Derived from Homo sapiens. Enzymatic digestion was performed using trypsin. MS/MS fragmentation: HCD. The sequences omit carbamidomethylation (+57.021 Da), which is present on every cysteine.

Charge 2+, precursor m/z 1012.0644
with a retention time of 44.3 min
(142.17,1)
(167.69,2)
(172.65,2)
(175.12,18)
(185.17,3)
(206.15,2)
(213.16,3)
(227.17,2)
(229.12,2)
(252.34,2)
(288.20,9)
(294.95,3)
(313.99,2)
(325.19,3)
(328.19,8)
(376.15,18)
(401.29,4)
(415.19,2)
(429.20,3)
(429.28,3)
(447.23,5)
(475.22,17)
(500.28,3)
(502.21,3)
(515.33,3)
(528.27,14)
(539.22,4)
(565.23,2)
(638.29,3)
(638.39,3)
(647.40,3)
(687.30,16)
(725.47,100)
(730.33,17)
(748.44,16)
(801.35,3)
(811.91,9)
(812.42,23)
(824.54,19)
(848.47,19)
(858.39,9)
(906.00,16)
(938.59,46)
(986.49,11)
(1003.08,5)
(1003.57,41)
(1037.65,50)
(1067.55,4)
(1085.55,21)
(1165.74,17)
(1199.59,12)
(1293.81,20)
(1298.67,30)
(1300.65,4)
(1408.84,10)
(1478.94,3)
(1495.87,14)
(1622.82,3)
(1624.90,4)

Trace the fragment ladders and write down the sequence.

Converting the precursor at m/z 1012.0644 (2+) to neutral mass gives 2022.114 Da.

We read the y series from the C-terminus, starting from water plus a proton (19.018):
y1 175.12: +156.10 = R
y2 288.20: +113.08 = L/I
y3 401.29: +113.09 = L/I
y4 515.33: +114.04 = N
y6 725.47: +210.14 = a gap consistent with L/I + P
y7 824.54: +99.07 = V
y8 938.59: +114.05 = N
y9 1037.65: +99.06 = V
y10 1165.74: +128.09 = K
y11 1293.81: +128.07 = Q
y12 1408.84: +115.03 = D
y13 1495.87: +87.03 = S
y14 1624.90: +129.03 = E
Remainder from the last y ion to MH+: 398.22 = a gap, not read here

b series, read from the N-terminus, beginning at a proton (1.007):
b2 213.16: +212.15 = a gap consistent with L/I + V
b3 328.19: +115.03 = D
b5 528.27: +200.08 = a gap consistent with A + E
b7 730.33: +202.06 = a gap consistent with A + M, or D + S
b8 858.39: +128.06 = Q
b9 986.49: +128.10 = K
b10 1085.55: +99.06 = V
b11 1199.59: +114.04 = N
b12 1298.67: +99.08 = V

Given the precursor mass, the b ion at 328.19 and the y ion at 1624.90 break bonds that are 71.04 apart: A

Result: [gap 212.15]DAESDQKVNV[gap 210.14]NLLR, incomplete where a mass is shown. Each L may be isoleucine.

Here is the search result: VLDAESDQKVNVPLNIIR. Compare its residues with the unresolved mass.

212.15 Da is VL, whose residues add up to 212.152.
210.14 Da is PL, whose residues add up to 210.137.
Its calculated mass is 2022.111 Da, and the precursor gives 2022.114.

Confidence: 0.99
Peak annotations:
y(1) 175.12
a(2) 185.17
b(2) 213.16
int. II 227.17
int. LD 229.12
y(2) 288.20
int. PLN 325.19
b(3) 328.19
y(3) 401.29
int. LDAE 429.20
y(4) 515.33
b(5) 528.27
y(11)²⁺ 647.40
y(6) 725.47
b(7) 730.33
y(13)²⁺ 748.44
b(15)²⁺ 811.91
y(7) 824.54
y(15)²⁺ 848.47
b(8) 858.39
y(16)²⁺ 906.00
y(8) 938.59
b(9) 986.49
precursor-NH3²⁺ 1003.57
y(9) 1037.65
b(10)-H2O 1067.55
b(10) 1085.55
y(10) 1165.74
b(11) 1199.59
y(11) 1293.81
b(12) 1298.67
y(12) 1408.84
y(13) 1495.87
b(15) 1622.82
y(14) 1624.90